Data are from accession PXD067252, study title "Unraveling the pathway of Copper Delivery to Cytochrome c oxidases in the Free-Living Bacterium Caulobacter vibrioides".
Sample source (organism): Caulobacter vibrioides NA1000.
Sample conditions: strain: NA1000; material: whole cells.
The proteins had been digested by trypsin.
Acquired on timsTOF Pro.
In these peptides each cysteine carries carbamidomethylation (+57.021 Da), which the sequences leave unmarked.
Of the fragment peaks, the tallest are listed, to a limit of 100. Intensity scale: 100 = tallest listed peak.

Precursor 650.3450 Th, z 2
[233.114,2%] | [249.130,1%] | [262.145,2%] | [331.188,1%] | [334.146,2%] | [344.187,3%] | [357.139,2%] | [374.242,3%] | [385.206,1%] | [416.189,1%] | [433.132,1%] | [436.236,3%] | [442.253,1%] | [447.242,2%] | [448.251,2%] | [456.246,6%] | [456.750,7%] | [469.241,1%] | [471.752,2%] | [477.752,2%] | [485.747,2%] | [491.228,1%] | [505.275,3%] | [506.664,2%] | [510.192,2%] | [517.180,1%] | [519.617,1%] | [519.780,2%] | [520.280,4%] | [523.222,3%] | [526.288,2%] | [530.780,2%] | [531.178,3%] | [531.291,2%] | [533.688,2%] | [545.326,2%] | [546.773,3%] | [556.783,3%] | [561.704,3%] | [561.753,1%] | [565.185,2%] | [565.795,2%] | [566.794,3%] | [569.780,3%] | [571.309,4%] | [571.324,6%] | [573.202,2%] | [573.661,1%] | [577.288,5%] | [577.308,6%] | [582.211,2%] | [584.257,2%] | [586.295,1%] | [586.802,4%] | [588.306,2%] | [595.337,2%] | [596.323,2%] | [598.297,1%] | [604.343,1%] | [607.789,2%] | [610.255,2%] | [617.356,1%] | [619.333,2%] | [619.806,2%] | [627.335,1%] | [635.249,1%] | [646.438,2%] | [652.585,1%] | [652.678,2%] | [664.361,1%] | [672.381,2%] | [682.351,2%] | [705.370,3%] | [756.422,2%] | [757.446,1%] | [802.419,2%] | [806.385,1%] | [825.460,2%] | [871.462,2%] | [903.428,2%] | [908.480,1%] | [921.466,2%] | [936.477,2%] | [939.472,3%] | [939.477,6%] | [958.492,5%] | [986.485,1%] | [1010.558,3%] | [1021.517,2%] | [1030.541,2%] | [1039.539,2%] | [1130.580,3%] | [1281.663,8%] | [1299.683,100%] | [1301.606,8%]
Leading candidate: FTVNRSPHVDK
Confidence: 90%
Not ruled out: none close
Theoretical neutral mass: 1298.6731 Da
Mass error: +1.8 ppm
Matched intensity: 41%
Residues whose order the peaks leave open: F1-T2, V3-R5
Annotated peaks: 682.351: y6+ | 526.288: y9++ | 705.370: b6+ | 802.419: b7+ | 939.477: b8+ | 519.780: b9++ | 577.288: b10++ | 344.187: y3-NH3+ | 577.308: y5-H2O+ | 921.466: b8-H2O+ | 1021.517: b9-NH3+ | 1299.683: precursor+